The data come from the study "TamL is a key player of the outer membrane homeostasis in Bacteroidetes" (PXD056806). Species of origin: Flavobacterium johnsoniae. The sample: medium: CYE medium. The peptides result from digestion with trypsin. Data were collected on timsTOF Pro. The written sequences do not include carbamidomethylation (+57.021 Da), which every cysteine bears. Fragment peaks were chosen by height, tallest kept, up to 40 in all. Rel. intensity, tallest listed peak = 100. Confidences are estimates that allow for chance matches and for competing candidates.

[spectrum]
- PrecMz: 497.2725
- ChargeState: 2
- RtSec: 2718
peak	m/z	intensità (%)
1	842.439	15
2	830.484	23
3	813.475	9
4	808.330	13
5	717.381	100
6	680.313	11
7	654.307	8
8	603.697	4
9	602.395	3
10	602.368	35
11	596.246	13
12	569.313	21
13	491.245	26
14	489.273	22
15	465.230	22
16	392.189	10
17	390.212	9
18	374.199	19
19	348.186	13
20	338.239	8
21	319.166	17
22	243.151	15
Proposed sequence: YLDLVASGR - very likely, 90% or YIDLVASGR - long shot, 10%
Modified residues: none; Molecular formula: C44H72N12O14; Calculated mass: 992.5291 Da; Mass error: +1.4 ppm; Residues the ladder does not order: S7-R9
Fragment matches (top candidate):
319.17: y3
390.21: y4
392.19: b3
489.27: y5
602.37: y6
717.38: y7
830.48: y8